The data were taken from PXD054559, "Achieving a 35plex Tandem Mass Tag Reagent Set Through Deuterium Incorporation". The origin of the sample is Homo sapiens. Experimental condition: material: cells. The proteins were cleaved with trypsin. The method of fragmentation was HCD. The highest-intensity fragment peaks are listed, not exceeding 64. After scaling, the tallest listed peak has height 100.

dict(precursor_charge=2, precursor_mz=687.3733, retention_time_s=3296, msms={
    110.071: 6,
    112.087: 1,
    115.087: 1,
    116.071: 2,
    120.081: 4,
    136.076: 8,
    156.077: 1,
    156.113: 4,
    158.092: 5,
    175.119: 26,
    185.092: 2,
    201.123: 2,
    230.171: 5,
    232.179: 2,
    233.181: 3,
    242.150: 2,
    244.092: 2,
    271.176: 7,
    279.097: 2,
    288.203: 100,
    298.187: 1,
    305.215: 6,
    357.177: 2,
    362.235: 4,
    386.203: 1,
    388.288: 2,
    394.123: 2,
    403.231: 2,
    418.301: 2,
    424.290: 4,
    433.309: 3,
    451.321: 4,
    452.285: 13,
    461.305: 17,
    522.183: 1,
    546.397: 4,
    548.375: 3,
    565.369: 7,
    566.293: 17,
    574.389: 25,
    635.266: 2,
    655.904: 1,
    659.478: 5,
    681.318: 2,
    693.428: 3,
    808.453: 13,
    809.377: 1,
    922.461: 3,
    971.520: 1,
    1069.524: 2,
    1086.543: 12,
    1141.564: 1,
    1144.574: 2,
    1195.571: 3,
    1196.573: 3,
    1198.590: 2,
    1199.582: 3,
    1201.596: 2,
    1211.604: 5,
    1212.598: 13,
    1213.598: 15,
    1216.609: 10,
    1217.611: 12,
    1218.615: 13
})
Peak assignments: 175.119 [y1 +R], 288.203 [y2 +I], 403.231 [y3 +D], 566.293 [y4 +Y], 681.318 [y5 +D], 809.377 [y6 +Q], 922.461 [y7 +L], 452.285 [b1 +[+304.2071]-F], 565.369 [b2 +L], 693.428 [b3 +Q], 808.453 [b4 +D], 971.520 [b5 +Y], 1086.543 [b6 +D], 158.092 [y1-NH3], 271.176 [y2-NH3], 386.203 [y3-NH3], 1069.524 [b6-NH3], 424.290 [a1], 242.150 [int LQ], 244.092 [int QD], 279.097 [int DY], 357.177 [int LQD], 394.123 [int DYD], 522.183 [int QDYD], 112.087 [R-NH3 immonium], 120.081 [F immonium], 136.076 [Y immonium], 305.215 [tag ion]
Call: [+304.2071]-FLQDYDIR (prob. 99%)
Modified residues: a TMTpro tag on the N-terminus
Calculated monoisotopic mass: 1372.7312 Da
Precursor mass error: +0.6 ppm
Backbone bonds with an ion: 7 of 7
Protein's organism: Homo sapiens
Neutral mass: 1372.732 Da